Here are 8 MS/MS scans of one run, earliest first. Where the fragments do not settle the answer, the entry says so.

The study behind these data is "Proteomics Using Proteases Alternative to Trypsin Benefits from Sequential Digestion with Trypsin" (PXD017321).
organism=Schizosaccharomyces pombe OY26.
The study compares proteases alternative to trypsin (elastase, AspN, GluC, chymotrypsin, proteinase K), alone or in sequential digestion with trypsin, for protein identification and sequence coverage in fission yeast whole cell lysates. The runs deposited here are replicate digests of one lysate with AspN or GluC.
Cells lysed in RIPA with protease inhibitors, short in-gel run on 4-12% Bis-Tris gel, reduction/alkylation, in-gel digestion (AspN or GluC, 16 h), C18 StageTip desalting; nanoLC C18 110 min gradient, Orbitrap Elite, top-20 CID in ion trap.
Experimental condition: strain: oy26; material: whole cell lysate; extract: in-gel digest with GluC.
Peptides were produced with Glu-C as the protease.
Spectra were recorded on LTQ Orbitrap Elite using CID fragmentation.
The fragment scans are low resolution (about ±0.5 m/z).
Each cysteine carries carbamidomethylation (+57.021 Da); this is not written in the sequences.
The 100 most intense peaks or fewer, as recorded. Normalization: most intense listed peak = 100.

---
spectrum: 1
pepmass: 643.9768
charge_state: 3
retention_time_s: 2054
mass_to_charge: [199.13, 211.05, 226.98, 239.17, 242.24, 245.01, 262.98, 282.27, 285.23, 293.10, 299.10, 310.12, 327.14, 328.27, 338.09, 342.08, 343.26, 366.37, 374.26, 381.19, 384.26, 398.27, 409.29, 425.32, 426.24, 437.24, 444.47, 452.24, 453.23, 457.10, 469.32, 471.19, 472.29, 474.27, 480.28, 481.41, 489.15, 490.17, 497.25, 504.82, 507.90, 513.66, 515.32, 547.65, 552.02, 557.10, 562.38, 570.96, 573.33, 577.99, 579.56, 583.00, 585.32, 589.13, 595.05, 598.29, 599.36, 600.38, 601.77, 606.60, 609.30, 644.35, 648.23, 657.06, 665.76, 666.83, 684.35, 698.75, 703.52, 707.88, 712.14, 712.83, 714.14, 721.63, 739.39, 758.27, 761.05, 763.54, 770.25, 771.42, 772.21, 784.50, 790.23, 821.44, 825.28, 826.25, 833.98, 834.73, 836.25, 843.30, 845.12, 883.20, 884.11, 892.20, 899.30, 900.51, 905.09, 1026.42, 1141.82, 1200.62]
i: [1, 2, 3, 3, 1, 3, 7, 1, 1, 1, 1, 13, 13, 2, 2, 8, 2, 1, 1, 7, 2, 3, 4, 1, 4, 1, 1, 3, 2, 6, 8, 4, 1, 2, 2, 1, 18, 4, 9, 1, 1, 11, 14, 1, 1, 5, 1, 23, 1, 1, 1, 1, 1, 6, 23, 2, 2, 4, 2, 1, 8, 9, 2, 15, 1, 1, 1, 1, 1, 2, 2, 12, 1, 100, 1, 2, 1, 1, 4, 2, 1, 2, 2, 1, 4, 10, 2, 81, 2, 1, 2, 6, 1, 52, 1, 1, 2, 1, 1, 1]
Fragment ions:
- 262.98: y2
- 489.15: y4
- 310.12: b8^3+
- 570.96: b10^2+
- 599.36: b11^2+
- 657.06: b12^2+
- 721.63: b13^2+
- 834.73: b15^2+
- 892.20: b16^2+
- 595.05: b16^3+
- 245.01: y2-H2O
- 471.19: y4-H2O
- 826.25: b15-NH3^2+
- 513.66: b9^2+ or b14^3+
- 712.83: b13-NH3^2+ or b13-H2O^2+
- 472.29: y4-H2O isotope
- 490.17: y4 isotope
Peptide: IKKN(+0.98)SARQVNGDEPEDE
Probability correct: 45%
Other candidates: IKKNSARQVN(+0.98)GDEPEDE (confidence 40%)
The doubt is over which residue is modified.

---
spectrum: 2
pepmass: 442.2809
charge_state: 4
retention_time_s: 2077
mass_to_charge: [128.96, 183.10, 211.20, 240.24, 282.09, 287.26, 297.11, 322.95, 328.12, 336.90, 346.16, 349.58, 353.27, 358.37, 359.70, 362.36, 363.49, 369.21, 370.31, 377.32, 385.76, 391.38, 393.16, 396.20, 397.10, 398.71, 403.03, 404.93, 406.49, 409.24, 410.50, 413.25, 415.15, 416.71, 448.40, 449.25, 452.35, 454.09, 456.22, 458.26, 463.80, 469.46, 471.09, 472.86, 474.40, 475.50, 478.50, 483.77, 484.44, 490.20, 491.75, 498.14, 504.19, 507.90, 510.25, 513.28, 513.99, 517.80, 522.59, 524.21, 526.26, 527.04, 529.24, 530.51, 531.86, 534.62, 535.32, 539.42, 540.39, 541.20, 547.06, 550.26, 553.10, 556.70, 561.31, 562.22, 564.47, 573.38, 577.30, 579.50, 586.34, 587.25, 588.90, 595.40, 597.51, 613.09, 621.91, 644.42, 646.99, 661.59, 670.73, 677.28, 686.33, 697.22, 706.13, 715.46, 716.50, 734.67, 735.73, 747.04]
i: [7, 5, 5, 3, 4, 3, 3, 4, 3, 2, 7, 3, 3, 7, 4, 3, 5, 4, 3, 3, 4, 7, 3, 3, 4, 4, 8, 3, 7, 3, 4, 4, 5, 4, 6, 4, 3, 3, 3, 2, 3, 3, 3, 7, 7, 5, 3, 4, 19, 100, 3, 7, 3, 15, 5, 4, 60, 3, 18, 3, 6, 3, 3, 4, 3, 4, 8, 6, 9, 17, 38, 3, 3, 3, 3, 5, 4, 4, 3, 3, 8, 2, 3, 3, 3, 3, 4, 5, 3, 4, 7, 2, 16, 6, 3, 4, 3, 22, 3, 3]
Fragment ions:
- 346.16: y4
- 573.38: y6
- 644.42: y7
- 715.46: y8
- 522.59: y11^2+
- 586.34: y12^2+
- 686.33: y15^2+
- 734.67: y16^2+
- 490.20: y16^3+
- 513.99: y17^3+
- 547.06: y18^3+
- 396.20: b4
- 595.40: b7
- 507.90: y17-H2O^3+
- 403.03: b9-H2O^2+
Peptide: KVAPGAAKVTKAAVKAGAK
Probability correct: 99%
Other candidates: none

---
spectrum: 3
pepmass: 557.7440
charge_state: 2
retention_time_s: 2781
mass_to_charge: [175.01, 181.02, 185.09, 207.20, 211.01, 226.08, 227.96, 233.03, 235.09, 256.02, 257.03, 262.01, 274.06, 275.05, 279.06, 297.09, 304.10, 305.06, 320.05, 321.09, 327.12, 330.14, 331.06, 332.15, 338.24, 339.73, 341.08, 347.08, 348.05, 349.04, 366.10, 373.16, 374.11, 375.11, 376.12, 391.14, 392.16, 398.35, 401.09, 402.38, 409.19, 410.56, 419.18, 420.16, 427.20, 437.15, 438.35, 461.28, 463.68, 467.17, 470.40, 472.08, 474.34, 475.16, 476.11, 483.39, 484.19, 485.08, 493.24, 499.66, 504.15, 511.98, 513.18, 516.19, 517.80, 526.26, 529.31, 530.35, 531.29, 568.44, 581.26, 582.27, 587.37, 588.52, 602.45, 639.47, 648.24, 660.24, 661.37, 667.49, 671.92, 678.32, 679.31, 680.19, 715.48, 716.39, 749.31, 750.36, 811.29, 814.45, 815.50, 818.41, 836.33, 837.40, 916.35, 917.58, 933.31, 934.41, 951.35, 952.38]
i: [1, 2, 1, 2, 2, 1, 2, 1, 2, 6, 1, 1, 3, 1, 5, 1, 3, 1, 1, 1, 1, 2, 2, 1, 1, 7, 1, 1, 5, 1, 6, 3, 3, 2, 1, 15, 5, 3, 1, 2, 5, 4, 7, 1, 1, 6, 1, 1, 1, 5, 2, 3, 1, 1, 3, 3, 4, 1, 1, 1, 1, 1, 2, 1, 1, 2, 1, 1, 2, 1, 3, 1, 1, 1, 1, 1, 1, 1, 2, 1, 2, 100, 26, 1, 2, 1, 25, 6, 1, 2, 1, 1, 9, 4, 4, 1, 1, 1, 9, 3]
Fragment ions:
- 304.10: y2
- 467.17: y3
- 581.26: y4
- 678.32: y5
- 339.73: y5^2+
- 749.31: y6
- 836.33: y7
- 951.35: y8
- 279.06: b2
- 366.10: b3
- 437.15: b4
- 348.05: b3-H2O
- 582.27: y4 isotope
- 679.31: y5 isotope
- 750.36: y6 isotope
- 837.40: y7 isotope
- 952.38: y8 isotope
Peptide: YN(+0.98)SAPNYRE
Probability correct: 99%
Other candidates: none

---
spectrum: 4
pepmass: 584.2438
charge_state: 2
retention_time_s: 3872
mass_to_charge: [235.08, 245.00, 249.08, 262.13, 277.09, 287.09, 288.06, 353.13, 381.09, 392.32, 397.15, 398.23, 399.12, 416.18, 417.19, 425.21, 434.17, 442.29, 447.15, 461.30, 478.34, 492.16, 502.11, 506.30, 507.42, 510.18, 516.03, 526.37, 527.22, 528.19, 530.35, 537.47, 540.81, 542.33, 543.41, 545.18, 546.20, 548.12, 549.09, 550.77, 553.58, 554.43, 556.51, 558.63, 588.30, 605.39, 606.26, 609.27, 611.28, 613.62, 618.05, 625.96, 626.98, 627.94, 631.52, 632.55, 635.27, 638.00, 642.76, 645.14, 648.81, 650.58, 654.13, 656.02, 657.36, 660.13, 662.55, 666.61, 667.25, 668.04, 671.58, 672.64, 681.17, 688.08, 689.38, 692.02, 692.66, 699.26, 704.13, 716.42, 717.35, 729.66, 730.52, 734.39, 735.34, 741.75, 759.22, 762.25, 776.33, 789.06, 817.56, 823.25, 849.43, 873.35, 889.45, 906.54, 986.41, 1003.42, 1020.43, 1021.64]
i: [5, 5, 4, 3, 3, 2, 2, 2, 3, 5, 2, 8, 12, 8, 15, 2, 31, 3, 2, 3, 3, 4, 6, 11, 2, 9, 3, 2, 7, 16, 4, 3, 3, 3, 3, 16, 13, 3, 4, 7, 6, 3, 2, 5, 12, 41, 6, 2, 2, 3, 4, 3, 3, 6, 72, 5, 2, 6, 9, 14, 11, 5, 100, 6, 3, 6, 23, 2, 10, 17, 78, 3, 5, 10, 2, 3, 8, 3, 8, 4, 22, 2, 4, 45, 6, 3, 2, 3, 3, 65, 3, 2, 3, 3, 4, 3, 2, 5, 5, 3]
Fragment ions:
- 262.13: y2
- 434.17: y4
- 776.33: y7
- 392.32: b3
- 506.30: b4
- 605.39: b5
- 734.39: b6
- 849.43: b7
- 906.54: b8
- 1020.43: b9
- 416.18: y4-H2O
- 417.19: y4-NH3
- 545.18: y5-H2O
- 873.35: y8-H2O
- 588.30: b5-NH3
- 716.42: b6-H2O
- 717.35: b6-NH3
- 889.45: b8-NH3
- 1003.42: b9-NH3
- 478.34: a4
- 507.42: b4 isotope
- 606.26: b5 isotope
- 735.34: b6 isotope
Peptide: LYDNVEN(+0.98)GNE
Probability correct: 98%
Other candidates: none

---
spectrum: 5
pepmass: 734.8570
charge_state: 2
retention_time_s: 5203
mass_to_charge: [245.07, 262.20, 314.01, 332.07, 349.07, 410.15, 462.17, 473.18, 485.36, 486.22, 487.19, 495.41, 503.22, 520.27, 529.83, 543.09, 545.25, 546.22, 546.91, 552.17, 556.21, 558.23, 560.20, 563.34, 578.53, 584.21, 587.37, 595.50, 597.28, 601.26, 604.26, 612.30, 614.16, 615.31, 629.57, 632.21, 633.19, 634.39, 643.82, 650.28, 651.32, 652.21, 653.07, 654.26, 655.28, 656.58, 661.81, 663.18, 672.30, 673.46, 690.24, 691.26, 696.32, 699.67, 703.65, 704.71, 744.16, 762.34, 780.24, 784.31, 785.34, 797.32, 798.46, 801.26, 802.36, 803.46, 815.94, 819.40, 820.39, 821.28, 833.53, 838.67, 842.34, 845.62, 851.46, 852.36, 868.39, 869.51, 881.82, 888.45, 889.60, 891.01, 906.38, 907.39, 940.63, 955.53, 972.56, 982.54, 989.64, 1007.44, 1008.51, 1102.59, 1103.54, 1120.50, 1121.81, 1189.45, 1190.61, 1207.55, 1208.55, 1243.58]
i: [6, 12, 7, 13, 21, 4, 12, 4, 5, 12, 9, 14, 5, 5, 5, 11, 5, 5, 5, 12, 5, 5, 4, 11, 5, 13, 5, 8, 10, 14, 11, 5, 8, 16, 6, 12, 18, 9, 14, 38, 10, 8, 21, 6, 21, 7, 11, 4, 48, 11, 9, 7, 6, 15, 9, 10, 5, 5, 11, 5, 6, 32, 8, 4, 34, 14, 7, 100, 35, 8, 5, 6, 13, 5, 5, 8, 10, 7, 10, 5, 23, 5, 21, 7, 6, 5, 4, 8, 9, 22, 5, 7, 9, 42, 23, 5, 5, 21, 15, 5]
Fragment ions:
- 262.20: y2
- 349.07: y3
- 462.17: y4
- 563.34: y5
- 650.28: y6
- 797.32: y7
- 868.39: y8
- 982.54: y9
- 1243.58: y11
- 487.19: b4
- 601.26: b5
- 672.30: b6
- 819.40: b7
- 906.38: b8
- 1007.44: b9
- 1120.50: b10
- 1207.55: b11
- 604.26: b11^2+
- 245.07: y2-NH3
- 332.07: y3-NH3
- 545.25: y5-H2O
- 632.21: y6-H2O
- 633.19: y6-NH3
- 584.21: b5-NH3
- 655.28: b6-NH3
- 802.36: b7-NH3
- 888.45: b8-H2O
- 1102.59: b10-H2O
- 1103.54: b10-NH3
- 1190.61: b11-NH3
- 634.39: y6-NH3 isotope
- 651.32: y6 isotope
- 673.46: b6 isotope
- 798.46: y7 isotope
- 803.46: b7-NH3 isotope
- 820.39: b7 isotope
- 869.51: y8 isotope
- 907.39: b8 isotope
- 1008.51: b9 isotope
- 1208.55: b11 isotope
Peptide: (+26.02)-AKNFNAFSTLSNE
Probability correct: 45%
Other candidates: none

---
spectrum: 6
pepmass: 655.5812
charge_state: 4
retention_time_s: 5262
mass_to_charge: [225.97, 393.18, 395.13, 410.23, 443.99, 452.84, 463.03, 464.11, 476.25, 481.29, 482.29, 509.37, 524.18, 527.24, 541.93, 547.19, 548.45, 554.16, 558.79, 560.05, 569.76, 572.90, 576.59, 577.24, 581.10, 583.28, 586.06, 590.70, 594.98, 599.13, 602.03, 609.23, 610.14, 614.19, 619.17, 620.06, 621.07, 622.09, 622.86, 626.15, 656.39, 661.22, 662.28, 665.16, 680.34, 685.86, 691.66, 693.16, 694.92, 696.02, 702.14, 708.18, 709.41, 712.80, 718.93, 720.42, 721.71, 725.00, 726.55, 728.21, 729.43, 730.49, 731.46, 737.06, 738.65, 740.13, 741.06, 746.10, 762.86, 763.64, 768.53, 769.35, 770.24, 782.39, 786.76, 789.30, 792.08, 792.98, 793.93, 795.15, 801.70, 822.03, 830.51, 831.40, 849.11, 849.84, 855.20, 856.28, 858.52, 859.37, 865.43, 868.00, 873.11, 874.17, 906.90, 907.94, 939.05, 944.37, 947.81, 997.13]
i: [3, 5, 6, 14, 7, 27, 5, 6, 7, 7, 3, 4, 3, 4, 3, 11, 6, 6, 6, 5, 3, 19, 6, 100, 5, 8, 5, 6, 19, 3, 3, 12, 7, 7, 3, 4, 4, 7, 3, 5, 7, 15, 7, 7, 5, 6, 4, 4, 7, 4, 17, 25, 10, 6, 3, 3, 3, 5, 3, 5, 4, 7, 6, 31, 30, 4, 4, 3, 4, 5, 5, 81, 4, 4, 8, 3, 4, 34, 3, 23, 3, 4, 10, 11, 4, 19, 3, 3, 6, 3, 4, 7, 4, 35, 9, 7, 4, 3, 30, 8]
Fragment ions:
- 476.25: y4
- 547.19: y5
- 661.22: y6
- 452.84: y8^2+
- 738.65: y13^2+
- 795.15: y14^2+
- 830.51: y15^2+
- 874.17: y16^2+
- 947.81: y17^2+
- 737.06: y20^3+
- 769.35: y21^3+
- 792.98: y22^3+
- 831.40: y23^3+
- 572.90: b11^2+
- 609.23: b6-H2O
- 906.90: b17-H2O^2+
- 708.18: y19^3+ or b7-H2O
- 849.84: b16-H2O^2+ or b16-NH3^2+
- 662.28: y6 isotope
Peptide: QDAPSQVFSAISKQLN(+0.98)DKNATARE
Probability correct: 65%
Other candidates: QDAPSQVFSAISKQ(+0.98)LNDKNATARE (confidence 25%); QDAPSQVFSAISKQLNDKN(+0.98)ATARE (confidence 5%)
The doubt is over which residue is modified.

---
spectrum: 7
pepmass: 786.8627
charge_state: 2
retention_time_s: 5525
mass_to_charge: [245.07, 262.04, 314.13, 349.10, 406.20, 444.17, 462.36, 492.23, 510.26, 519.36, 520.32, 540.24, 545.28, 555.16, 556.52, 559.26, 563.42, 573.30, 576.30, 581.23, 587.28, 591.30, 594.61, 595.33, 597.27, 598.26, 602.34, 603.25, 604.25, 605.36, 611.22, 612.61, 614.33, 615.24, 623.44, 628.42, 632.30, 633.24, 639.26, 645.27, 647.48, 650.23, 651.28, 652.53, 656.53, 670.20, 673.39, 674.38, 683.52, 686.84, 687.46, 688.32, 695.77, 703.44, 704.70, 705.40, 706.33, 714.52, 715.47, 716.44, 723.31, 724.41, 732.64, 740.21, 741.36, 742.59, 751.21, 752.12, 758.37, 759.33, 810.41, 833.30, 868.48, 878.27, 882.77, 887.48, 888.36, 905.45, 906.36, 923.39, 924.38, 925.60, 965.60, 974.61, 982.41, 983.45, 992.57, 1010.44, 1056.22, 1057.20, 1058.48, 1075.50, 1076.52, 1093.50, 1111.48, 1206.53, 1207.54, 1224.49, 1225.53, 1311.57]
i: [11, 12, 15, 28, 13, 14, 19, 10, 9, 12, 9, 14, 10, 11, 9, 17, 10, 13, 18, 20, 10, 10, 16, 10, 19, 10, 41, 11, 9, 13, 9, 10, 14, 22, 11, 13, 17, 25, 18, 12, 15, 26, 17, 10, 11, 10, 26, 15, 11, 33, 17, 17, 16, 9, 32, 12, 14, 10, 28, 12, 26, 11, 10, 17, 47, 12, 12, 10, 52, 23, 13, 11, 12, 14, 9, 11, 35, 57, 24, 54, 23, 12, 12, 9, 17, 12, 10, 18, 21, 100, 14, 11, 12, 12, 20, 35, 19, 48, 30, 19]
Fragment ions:
- 262.04: y2
- 349.10: y3
- 650.23: y6
- 868.48: y8
- 982.41: y9
- 686.84: y12^2+
- 444.17: b4
- 591.30: b5
- 705.40: b6
- 923.39: b8
- 1010.44: b9
- 1111.48: b10
- 1224.49: b11
- 1311.57: b12
- 245.07: y2-NH3
- 632.30: y6-H2O
- 633.24: y6-NH3
- 573.30: b5-H2O
- 758.37: b7-H2O
- 905.45: b8-H2O
- 1093.50: b10-H2O
- 1206.53: b11-H2O
- 924.38: b8 isotope
- 983.45: y9 isotope
- 1225.53: b11 isotope
Peptide: EAKN(+0.98)FNAFSTLSNE
Probability correct: 80%
Other candidates: EAKNFN(+0.98)AFSTLSNE (confidence 10%)
The doubt is over which residue is modified.

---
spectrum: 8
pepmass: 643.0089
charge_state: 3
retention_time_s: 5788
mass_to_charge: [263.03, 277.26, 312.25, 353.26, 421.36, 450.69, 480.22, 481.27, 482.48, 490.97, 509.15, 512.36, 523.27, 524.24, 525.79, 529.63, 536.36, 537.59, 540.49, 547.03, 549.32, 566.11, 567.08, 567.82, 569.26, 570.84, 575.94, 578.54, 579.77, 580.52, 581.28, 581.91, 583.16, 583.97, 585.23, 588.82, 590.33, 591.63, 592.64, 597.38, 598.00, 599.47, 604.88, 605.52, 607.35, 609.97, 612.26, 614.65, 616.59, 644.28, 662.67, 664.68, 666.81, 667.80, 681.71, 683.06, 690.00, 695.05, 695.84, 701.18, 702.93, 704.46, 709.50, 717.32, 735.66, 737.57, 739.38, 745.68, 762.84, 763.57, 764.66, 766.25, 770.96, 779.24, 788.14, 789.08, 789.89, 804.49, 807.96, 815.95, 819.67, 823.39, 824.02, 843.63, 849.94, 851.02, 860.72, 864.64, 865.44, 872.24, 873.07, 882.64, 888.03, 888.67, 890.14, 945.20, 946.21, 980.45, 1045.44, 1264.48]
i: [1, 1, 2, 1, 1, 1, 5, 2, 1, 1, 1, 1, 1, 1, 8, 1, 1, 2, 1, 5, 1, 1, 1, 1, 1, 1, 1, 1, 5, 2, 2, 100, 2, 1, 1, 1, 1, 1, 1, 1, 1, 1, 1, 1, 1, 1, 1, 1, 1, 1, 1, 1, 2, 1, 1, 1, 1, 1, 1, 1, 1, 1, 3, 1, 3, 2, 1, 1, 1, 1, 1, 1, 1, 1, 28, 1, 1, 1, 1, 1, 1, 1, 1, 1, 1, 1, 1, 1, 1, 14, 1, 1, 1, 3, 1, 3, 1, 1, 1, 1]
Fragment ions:
- 788.14: y13^2+
- 525.79: y13^3+
- 872.24: y15^2+
- 581.91: y15^3+
Peptide: LAPAPVDPSVHKWFYIS
Probability correct: 55%
Other candidates: none